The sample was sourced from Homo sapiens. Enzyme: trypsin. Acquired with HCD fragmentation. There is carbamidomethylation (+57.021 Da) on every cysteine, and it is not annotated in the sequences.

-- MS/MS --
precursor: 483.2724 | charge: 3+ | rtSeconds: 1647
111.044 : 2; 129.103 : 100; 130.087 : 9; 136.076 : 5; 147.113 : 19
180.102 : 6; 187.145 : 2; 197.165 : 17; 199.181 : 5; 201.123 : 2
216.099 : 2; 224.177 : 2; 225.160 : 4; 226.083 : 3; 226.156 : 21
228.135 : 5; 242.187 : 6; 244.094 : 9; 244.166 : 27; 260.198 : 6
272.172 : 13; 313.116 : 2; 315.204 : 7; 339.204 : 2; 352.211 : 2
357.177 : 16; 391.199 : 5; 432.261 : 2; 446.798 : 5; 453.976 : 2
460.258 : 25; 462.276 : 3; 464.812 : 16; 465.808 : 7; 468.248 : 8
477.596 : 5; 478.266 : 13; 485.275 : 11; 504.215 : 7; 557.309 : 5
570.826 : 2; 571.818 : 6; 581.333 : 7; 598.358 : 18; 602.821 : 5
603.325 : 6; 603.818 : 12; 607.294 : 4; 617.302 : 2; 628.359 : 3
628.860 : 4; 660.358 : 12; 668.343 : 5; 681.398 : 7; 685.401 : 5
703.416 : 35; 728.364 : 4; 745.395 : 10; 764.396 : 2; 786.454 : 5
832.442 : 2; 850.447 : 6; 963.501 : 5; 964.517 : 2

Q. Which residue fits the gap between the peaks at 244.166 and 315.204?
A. A gap of 71.038 fits alanine (A), residue mass 71.037.

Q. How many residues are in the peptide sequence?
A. 12 residues long.

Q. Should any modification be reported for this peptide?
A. Reportable modification: yes; oxidation on M6.

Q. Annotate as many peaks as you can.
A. y1 +K (147.11), y2 +P (244.17), y3 +A (315.20), y4 +Y (478.27), y6 +PK (703.42), y6(2+) (352.21), y7 +M[Oxidation] (850.45), y10(2+) +NEL (603.82), y11(2+) +I (660.36), b2 +KI (242.19), b4 +NE (485.28), b5 +L (598.36), b6 +M[Oxidation] (745.40), b10(2+) (602.82), y1-18 (129.10), y1-17 (130.09), y2-18 (226.16), y4-18 (460.26), y7-64 (786.45), y10-64(2+) (571.82), y11-64(2+) (628.36), b2-18 (224.18), b2-17 (225.16), b3-17 (339.20), b4-17 (468.25), b5-17 (581.33), b6-64 (681.40), b6-17 (728.36), precursor-17(3+) (477.60), internal INE (357.18), internal NELM[Oxidation] (504.22), internal PKYAP (557.31), imm. Y (136.08), b10(2+) iso1 (603.33), y11-64(2+) iso1 (628.86)

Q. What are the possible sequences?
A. KINELM[Oxidation]PKYAPK [firm, 99%]

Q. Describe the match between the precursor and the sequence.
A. A theoretical m/z of 483.2708 puts the error at +3.4 ppm.